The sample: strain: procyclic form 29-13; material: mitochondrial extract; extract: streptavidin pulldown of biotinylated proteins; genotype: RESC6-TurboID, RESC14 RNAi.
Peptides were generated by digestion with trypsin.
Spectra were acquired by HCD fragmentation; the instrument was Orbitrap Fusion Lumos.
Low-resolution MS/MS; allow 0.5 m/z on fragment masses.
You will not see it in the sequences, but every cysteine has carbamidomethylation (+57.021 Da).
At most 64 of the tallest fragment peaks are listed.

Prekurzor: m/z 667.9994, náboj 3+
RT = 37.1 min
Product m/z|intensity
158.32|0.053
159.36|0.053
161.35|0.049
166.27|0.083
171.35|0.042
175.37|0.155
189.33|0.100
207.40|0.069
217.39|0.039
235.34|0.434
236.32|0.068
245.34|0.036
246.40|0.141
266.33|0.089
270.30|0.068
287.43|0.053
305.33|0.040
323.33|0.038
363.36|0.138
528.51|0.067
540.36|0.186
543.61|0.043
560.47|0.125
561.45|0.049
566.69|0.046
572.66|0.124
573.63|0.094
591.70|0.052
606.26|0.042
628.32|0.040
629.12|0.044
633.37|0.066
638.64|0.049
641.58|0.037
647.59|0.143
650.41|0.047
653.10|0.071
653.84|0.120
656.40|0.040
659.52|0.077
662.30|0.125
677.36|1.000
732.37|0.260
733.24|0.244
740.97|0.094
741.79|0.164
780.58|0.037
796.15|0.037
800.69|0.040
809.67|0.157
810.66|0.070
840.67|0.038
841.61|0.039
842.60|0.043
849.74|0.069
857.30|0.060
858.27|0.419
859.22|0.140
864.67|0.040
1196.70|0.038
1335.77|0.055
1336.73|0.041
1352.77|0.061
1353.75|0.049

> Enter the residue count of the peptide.
The peptide has 17 residues.

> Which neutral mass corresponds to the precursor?
Taking the proton mass 1.00728 off the m/z and then multiplying by 3 gives 2000.976 Da.

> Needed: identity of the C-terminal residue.
Arginine, symbol R.

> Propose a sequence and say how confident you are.
TSVPHQPFYAGEDELRR (99%)

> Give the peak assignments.
y1-NH3 (158.32), a2 (161.35), y2 2+ (166.27), b2-H2O (171.35), y1 (175.37), b2 (189.33), b3-H2O (270.30), y4 2+ (287.43), y13 3+ (540.36), y14 3+ (572.66), b6 (650.41), prec-H2O 3+ (662.30), y12 2+ (740.97), y13 2+ (809.67), y14 2+ (858.27), y11 (1352.77), y11 isotope (1353.75)

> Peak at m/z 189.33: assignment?
That's b2 at m/z 189.33, in other words the first 2 residues (TS), charge 1+.

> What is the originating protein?
Uncharacterized protein (Tb03.25B21.124, Q57XJ6), residues 323 to 339.

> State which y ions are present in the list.
y1, y2, y4, y11, y12, y13 and y14.

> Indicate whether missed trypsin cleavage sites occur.
The missed-cleavage count is 1, with no cut after R16.